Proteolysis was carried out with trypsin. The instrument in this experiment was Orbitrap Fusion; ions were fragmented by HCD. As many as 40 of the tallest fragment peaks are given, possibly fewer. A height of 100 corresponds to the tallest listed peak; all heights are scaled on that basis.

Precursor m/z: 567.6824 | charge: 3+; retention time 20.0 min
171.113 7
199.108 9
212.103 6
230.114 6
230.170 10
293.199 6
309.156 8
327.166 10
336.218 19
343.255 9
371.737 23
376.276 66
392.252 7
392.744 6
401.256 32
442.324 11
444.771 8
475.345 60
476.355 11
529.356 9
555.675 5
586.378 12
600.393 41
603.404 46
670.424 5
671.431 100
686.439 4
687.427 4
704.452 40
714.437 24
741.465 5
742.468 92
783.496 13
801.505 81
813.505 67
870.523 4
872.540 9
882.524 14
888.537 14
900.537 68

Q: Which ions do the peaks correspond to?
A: 376.276 = y1, 475.345 = y2, 603.404 = y3, 704.452 = y4, 801.505 = y5, 401.256 = y5^2, 888.537 = y6, 444.771 = y6^2, 343.255 = b1, 442.324 = b2, 529.356 = b3, 600.393 = b4, 671.431 = b5, 742.468 = b6, 813.505 = b7, 900.537 = b8, 586.378 = y3-NH3, 686.439 = y4-H2O, 687.427 = y4-NH3, 783.496 = y5-H2O, 392.252 = y5-H2O^2, 392.744 = y5-NH3^2, 870.523 = y6-H2O, 882.524 = b8-H2O, 872.540 = a8, 171.113 = internal PT-CO, 199.108 = internal PT, 212.103 = internal TQ-H2O, 230.114 = internal TQ, 309.156 = internal PTQ-H2O, 327.166 = internal PTQ, 230.170 = tag ion

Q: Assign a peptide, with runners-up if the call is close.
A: (tmt)-IVSAAAASPTQVK(tmt)
Confidence in the match: very strong
Runners-up: none in contention

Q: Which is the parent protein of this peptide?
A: Uncharacterized protein (CHLRE_09g392867v5, A0A2K3DCH9), residues 2992 to 3004 (other genes whose proteins hold it: 1).

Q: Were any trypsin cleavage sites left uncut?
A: None were missed.

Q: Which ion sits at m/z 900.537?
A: At m/z 900.537 the ion is b8, which denotes the first 8 residues (IVSAAAAS), charge 1+.